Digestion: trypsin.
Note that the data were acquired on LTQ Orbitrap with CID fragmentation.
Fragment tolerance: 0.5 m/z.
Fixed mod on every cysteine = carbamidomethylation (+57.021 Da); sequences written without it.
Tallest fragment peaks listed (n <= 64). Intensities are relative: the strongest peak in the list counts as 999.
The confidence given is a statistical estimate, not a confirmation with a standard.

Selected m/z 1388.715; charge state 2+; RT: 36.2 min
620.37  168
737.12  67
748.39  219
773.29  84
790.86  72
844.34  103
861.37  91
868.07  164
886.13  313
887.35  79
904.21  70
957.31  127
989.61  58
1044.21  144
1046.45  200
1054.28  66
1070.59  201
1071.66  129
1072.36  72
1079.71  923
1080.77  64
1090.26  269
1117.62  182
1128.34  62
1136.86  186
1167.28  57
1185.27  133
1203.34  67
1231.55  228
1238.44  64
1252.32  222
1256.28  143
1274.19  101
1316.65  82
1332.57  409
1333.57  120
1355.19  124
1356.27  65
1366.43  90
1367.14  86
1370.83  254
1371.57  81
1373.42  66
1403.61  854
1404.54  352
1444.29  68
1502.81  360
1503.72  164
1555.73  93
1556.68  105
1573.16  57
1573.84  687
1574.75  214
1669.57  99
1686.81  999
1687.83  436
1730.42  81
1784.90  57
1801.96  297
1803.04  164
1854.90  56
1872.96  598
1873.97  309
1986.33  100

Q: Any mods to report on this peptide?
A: Negative.

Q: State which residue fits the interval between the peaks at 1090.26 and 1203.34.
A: Here the gap is 113.08, a match for leucine or isoleucine (L/I) with its residue mass of 113.08.

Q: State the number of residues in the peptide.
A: It contains 28 residues.

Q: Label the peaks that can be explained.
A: 620.37 y6, 748.39 y7, 773.29 b8-H2O, 844.34 y8-NH3 or y17²⁺, 861.37 y8, 904.21 b9, 957.31 b10-H2O, 989.61 y9, 1044.21 y21²⁺, 1046.45 y10, 1072.36 b11-H2O, 1079.71 y22²⁺, 1090.26 b11, 1117.62 y11, 1128.34 y23-H2O²⁺, 1203.34 b12, 1231.55 y12, 1252.32 y25²⁺, 1316.65 y26²⁺, 1332.57 y13, 1333.57 y13 13C, 1373.42 b14, 1403.61 y14, 1404.54 y14 13C, 1502.81 y15, 1503.72 y15 13C, 1555.73 y16-H2O, 1573.84 y16, 1574.75 y16 13C, 1686.81 y17, 1687.83 y17 13C, 1784.90 y18-NH3, 1801.96 y18, 1803.04 y18 13C, 1854.90 y19-H2O, 1872.96 y19, 1873.97 y19 13C

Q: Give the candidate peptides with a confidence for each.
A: SGETEDATIADIAVATNAGQIKTGSLSR
P(correct): 0.99

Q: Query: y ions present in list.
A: y6, y7, y8, y9, y10, y11, y12, y13, y14, y15, y16, y17, y18, y19, y21, y22, y25 and y26.

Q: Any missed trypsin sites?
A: 1, on the C-terminal side of K22.